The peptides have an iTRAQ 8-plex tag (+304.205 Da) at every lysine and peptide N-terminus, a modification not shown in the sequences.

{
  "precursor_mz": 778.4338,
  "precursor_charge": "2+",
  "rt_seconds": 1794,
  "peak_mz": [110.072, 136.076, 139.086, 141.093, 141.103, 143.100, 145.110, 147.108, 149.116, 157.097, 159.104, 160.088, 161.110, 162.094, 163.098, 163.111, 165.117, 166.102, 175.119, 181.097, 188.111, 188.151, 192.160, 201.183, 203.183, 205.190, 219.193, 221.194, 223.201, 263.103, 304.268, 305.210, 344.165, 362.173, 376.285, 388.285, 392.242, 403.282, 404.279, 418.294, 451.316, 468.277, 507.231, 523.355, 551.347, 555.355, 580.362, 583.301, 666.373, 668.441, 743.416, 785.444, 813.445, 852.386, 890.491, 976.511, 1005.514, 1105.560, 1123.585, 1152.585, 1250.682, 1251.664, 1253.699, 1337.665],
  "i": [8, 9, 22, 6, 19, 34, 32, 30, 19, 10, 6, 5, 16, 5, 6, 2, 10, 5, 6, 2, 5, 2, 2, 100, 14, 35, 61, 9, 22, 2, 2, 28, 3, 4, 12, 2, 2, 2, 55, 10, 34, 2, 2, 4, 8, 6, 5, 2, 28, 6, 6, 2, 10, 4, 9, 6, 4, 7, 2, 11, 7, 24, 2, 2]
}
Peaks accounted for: 136.076 imm Y, 305.210 whole tag, 376.285 a1, 404.279 b1, 451.316 y1, 523.355 a2, 551.347 b2, 580.362 y2, 666.373 b3, 743.416 y3, 785.444 a4, 813.445 b4, 890.491 y4, 976.511 b5, 1005.514 y5, 1105.560 b6, 1152.585 y6
Call: VFDFYEK, firm
Modifications: only the fixed ones | Chemical formula: C61[13C]14H110N14[15N]2O19 | Explained intensity: 29% | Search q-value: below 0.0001 | Protein match: RNA binding motif protein 4.3 (A0A3Q1EED2)

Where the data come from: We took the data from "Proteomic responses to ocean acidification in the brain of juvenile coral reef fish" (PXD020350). Taxonomy: Acanthochromis polyacanthus. Recorded for this sample: material: whole brain; time: juvenile, 5 weeks old; extract: protein, tryptic peptides, SCX fractionated; mixed channels: control and elevated CO2 (short-term, long-term, inter-generational) for sensitive and tolerant parental phenotypes. Enzyme: trypsin. MS instrument: Q Exactive HF.